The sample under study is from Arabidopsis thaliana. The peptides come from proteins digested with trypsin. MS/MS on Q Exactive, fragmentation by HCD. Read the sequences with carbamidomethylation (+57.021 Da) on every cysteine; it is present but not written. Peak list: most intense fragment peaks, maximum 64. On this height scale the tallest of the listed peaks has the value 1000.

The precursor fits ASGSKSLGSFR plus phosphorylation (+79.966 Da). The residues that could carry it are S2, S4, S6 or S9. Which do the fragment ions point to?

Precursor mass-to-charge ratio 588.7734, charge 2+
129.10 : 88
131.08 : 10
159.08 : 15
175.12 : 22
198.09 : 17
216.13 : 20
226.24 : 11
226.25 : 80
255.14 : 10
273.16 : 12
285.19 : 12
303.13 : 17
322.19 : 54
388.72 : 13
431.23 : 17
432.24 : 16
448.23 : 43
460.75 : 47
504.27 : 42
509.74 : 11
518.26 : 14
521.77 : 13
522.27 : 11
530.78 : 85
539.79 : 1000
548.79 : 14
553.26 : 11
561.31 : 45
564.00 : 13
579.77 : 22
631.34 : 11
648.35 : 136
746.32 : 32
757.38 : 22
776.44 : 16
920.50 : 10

The peptide is ASGSKSLGS(+79.97)FR; the site is S9. A fit to b6 at 518.26 and b7 at 631.34 is obtained with S9 and not with S6. Agreement with b4 at 303.13, b5 at 431.23 and y6 at 746.32 is found for S9 but not for S4. The evidence from b4 at 303.13, b5 at 431.23 and y6 at 746.32 fits S9 and not S2.

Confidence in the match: 0.99
Annotated peaks: 131.08 a2 | 159.08 b2 | 175.12 y1 | 198.09 b3-H2O | 216.13 internal SK | 255.14 internal GSK-H2O | 273.16 internal GSK | 303.13 b4 | 322.19 y2 | 388.72 y7-H3PO4^2 | 431.23 b5 | 432.24 y8-H3PO4^2 | 448.23 y4-H3PO4 | 460.75 y9-H3PO4^2 | 504.27 y10-H3PO4^2 | 509.74 y9^2 | 518.26 b6 | 539.79 precursor-H3PO4^2 | 553.26 y10^2 | 561.31 y5-H3PO4 | 579.77 precursor-H2O^2 | 631.34 b7 | 648.35 y6-H3PO4 | 746.32 y6 | 757.38 b9-H3PO4 | 776.44 y7-H3PO4 | 920.50 y9-H3PO4